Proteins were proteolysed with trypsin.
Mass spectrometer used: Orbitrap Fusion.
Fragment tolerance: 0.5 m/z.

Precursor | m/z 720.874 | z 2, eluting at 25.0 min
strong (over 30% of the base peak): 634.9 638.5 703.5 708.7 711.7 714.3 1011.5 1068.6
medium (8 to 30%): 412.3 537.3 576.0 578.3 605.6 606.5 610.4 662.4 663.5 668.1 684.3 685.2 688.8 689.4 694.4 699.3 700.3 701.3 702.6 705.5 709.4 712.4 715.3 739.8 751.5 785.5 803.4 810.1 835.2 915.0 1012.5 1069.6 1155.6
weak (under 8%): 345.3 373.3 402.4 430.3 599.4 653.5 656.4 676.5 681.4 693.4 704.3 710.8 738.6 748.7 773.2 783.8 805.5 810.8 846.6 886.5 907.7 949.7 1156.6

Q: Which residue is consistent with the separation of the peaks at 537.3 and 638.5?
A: A difference of 101.2 is observed; it matches threonine (T), residue mass 101.0.

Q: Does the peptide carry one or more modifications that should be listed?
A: Yes, the peptide has oxidation on M12.

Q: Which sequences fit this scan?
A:
* ATLSGPYLTSVM[Oxidation]GK (0.99)

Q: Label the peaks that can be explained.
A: a4 = 345.3, b4 = 373.3, a5 = 402.4, b5-H2O = 412.3, b5 = 430.3, y5 = 537.3, y11^2 = 578.3, y12^2 = 634.9, y6 = 638.5, a7 = 662.4, precursor-H2O^2 = 711.7, y7 = 751.5, b8-H2O = 785.5, b8 = 803.4, b9-H2O = 886.5, y9 = 1011.5, y9 M+1 = 1012.5, y10 = 1068.6, y10 M+1 = 1069.6, y11 = 1155.6, y11 M+1 = 1156.6